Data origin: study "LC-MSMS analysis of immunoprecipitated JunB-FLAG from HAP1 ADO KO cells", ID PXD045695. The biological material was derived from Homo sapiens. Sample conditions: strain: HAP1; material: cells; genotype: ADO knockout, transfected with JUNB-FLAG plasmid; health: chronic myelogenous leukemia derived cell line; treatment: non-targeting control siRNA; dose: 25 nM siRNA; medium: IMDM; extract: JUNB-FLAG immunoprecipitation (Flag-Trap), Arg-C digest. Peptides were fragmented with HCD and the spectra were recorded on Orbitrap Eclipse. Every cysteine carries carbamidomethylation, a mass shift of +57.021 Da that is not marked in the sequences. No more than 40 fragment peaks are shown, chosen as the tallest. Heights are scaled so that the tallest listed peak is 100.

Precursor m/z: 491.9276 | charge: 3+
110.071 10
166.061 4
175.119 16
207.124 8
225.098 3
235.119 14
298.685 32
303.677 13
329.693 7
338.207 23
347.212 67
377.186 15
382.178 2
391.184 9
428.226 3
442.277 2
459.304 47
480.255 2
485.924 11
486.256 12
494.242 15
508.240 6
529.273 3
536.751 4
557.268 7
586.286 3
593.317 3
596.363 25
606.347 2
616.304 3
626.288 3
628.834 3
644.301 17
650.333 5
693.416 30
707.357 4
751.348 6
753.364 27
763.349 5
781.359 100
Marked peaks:
175.12 y(1)+ +R
459.30 y(4)+ +GVK
596.36 y(5)+ +H
298.69 y(5)++
693.42 y(6)+ +P
347.21 y(6)++
428.23 b(4)+
557.27 b(5)+ +E
644.30 b(6)+ +S
781.36 b(7)+ +H
391.18 b(7)++
508.24 b(9)++ +PH
536.75 b(10)++ +G
586.29 b(11)++ +V
650.33 b(12)++ +K
442.28 y(4)-NH3+
593.32 y(10)-NH3++
628.83 y(11)-NH3++
626.29 b(6)-H2O+
763.35 b(7)-H2O+
382.18 b(7)-H2O++
529.27 a(5)+
616.30 a(6)+
753.36 a(7)+
485.92 precursor-H2O+++
486.26 precursor-NH3+++
207.12 int. HP-CO
225.10 int. SH
235.12 int. HP
110.07 imm. H
Peptide: (ac)-SAARESHPHGVKR (high)
Error: +0.9 ppm; Intensity explained: 84%; Bonds covered: 9 of 12; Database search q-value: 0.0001; Measured neutral mass: 1472.761 Da; Order taken from the database: S1-R4